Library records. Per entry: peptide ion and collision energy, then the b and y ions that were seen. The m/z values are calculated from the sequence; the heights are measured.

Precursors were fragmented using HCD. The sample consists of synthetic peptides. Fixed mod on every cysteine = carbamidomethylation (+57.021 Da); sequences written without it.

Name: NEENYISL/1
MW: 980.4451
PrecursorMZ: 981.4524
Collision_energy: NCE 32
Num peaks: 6
219.13 4 y2+
244.09 83 b2+
373.14 55 b3+
487.18 67 b4+
650.24 100 b5+
763.33 7 b6+

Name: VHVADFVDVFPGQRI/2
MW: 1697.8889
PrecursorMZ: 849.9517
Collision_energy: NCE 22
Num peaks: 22
237.13 89 b2+
288.20 5 y2+
336.20 66 b3+
407.24 24 b4+
473.28 8 y4+
522.27 33 b5+
570.34 100 y5+
669.34 25 b6+
717.40 81 y6+
768.40 32 b7+
784.40 12 b14++
800.42 41 y14++
816.47 26 y7+
883.43 25 b8+
931.50 43 y8+
982.50 43 b9+
1030.57 26 y9+
1129.57 65 b10+
1177.64 22 y10+
1292.66 28 y11+
1363.70 53 y12+
1462.77 51 y13+

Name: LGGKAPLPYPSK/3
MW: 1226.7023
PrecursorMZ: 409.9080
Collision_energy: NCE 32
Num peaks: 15
147.11 10 y1+
171.11 5 b2+
234.14 18 y2+
262.66 10 b6++
296.16 13 y5++
331.20 100 y3+
356.23 4 b4+
427.27 11 b5+
494.26 13 y4+
524.32 15 b6+
591.31 25 y5+
637.40 8 b7+
704.40 1 y6+
801.45 7 y7+
872.49 2 y8+

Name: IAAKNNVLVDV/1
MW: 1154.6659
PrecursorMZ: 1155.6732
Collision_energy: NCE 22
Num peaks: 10
384.26 4 b4+
498.30 8 b5+
612.35 6 b6+
711.41 50 b7+
772.42 5 y7+
824.50 41 b8+
900.51 8 y8+
923.57 100 b9+
971.55 8 y9+
1038.59 51 b10+

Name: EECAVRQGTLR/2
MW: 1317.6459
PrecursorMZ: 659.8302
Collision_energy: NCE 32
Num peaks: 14
175.12 100 y1+
259.09 12 b2+
288.20 7 y2+
419.12 11 b3+
446.27 15 y4+
450.77 10 y8++
490.16 9 b4+
530.79 91 y9++
574.33 30 y5+
595.31 72 y10++
745.33 11 b6+
930.41 5 b8+
1031.46 10 b9+
1144.54 30 b10+

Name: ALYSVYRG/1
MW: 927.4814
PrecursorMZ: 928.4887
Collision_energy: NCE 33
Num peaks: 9
185.13 50 b2+
348.19 73 b3+
395.20 39 y3+
435.22 100 b4+
494.27 16 y4+
534.29 29 b5+
581.30 27 y5+
744.37 14 y6+
853.46 93 b7+

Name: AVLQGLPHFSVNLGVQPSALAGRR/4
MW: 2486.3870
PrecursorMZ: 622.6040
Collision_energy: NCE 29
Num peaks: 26
171.11 56 b2+
175.12 3 y1+
284.20 15 b3+
412.26 11 b4+
414.25 11 y8++
469.28 3 b5+
478.28 8 y9++
527.81 4 y10++
556.32 41 y11++
603.67 14 y17+++
612.86 11 y12++
632.35 3 b12++
636.02 100 y18+++
669.88 25 y13++
673.71 6 y19+++
692.72 94 y20+++
719.42 11 y14++
735.41 34 y21+++
762.93 34 y15++
773.10 96 y22+++
806.12 1 y23+++
827.48 6 y8+
836.47 32 y16++
905.00 8 y17++
953.52 55 y18++
1038.58 8 y20++

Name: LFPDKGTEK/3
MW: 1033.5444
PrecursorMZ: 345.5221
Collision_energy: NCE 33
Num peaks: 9
147.11 78 y1+
261.16 10 b2+
276.16 15 y2+
377.20 16 y3+
387.70 55 y7++
434.22 69 y4+
562.32 58 y5+
677.35 100 y6+
774.40 24 y7+